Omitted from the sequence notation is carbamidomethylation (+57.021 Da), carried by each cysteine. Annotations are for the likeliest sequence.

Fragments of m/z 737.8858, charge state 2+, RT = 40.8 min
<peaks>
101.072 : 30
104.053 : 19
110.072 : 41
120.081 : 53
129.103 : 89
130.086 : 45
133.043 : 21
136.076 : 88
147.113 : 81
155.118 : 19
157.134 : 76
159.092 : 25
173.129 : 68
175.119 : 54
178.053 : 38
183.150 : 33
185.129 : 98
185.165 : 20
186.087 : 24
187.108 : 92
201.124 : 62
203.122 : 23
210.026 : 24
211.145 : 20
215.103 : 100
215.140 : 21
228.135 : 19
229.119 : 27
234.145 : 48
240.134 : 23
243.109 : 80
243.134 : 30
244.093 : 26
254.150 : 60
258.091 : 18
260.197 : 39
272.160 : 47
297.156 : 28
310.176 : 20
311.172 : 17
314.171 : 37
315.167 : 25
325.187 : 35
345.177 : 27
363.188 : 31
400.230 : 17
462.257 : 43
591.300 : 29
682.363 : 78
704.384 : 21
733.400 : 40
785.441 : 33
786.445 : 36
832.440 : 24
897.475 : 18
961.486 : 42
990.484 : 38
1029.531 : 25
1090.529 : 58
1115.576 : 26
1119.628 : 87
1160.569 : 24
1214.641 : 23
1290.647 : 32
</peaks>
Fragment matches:
y1: 147.113
y2: 234.145
y3: 363.188
y4: 462.257
y5: 591.300
y6: 704.384
y7: 832.440
y8: 961.486
y9: 1090.529
y11: 1290.647
b2: 185.129
b3: 272.160
y1-18: 129.103
y1-17: 130.086
y3-18: 345.177
b3-18: 254.150
a2: 157.134
Q immonium: 101.072
First choice: IASLEEQLEVESK
Match confidence: 99%
PTMs: none
Chemical formula: C63H107N15O25
Theoretical neutral mass: 1473.7563 Da
Precursor mass error: +0.5 ppm
Bonds covered: 11 of 12
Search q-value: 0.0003
Residues whose order the peaks leave open: I1-A2

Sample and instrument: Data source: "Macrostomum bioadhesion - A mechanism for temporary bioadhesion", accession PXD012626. This sample is of Macrostomum lignano origin. Protein cleavage by trypsin. Setup: Q Exactive, HCD.